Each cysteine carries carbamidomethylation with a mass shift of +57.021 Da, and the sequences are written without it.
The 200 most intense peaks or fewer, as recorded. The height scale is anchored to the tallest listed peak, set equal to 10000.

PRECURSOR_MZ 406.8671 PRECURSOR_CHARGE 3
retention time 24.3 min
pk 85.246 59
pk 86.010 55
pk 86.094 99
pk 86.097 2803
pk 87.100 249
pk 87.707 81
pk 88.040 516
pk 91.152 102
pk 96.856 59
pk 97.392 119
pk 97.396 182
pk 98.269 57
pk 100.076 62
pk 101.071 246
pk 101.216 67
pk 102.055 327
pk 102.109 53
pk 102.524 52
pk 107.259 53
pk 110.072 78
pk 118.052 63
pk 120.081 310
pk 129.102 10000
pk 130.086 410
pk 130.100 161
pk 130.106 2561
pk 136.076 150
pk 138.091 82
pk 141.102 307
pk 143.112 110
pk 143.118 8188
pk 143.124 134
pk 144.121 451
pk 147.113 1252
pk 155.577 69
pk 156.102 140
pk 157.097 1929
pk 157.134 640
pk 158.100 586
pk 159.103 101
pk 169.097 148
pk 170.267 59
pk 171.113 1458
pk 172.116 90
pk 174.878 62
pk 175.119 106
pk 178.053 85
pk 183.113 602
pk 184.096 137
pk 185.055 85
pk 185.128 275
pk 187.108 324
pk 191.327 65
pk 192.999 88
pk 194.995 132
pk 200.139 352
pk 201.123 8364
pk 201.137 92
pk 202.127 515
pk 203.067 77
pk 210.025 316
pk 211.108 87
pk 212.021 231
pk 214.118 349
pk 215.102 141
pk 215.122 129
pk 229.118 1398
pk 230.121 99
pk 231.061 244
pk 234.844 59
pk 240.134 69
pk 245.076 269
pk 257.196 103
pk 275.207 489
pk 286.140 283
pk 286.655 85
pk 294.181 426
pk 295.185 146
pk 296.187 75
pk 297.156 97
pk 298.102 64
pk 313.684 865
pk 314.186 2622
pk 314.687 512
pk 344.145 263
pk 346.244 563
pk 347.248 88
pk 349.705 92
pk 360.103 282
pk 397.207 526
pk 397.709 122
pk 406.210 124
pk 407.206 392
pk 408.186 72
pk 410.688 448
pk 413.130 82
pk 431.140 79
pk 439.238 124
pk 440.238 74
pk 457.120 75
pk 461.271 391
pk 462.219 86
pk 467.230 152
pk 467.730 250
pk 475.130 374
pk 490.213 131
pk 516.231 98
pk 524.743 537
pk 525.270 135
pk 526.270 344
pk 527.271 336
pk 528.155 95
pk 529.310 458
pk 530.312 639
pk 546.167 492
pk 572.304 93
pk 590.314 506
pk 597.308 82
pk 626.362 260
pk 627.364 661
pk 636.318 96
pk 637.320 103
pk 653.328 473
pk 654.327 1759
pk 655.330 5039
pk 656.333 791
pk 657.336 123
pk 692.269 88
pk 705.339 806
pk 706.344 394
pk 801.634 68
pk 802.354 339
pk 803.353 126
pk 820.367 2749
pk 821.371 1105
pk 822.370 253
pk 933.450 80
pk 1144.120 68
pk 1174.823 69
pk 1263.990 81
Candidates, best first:
1. AVDLDDEDAKK - 99%
Calculated mass: 1217.5776 Da
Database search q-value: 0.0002
Species: Porites lobata
Neutral mass: 1217.579 Da
Order not fixed by the main ion series: A1-V2
Explained peaks:
m/z 129.102: y1-H2O
m/z 143.118: a2
m/z 86.097: imm. L/I
m/z 820.367: y7
m/z 130.106: y1-H2O+i
m/z 171.113: b2
m/z 147.113: y1
m/z 821.371: y7+i
m/z 705.339: y6
m/z 346.244: y3
m/z 524.743: y9^2
m/z 88.040: imm. D
m/z 590.314: y5
m/z 275.207: y2
m/z 144.121: a2+i
m/z 410.688: y7^2
m/z 130.086: y1-NH3
m/z 706.344: y6+i
m/z 461.271: y4
m/z 475.130: internal DDED
m/z 802.354: y7-H2O
m/z 102.055: imm. E
m/z 286.140: b3
m/z 360.103: internal DDE
m/z 344.145: internal DLD
m/z 822.370: y7+2i
m/z 87.100: imm. L/I+i
m/z 467.230: y8^2
m/z 803.353: y7-H2O+i
m/z 257.196: y2-H2O
m/z 516.231: y9-NH3^2
m/z 572.304: y5-H2O
m/z 172.116: b2+i
m/z 347.248: y3+i
m/z 286.655: y5-H2O^2
m/z 933.450: y8
m/z 431.140: internal DEDA

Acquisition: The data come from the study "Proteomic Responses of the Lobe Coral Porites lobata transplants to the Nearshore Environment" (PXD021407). organism=Porites lobata. Sample conditions: material: coral fragment; extract: host S9 post-mitochondrial protein fraction, tryptic digest. Proteins were subjected to digestion with trypsin. Mass spectrometer Q Exactive, fragmentation HCD.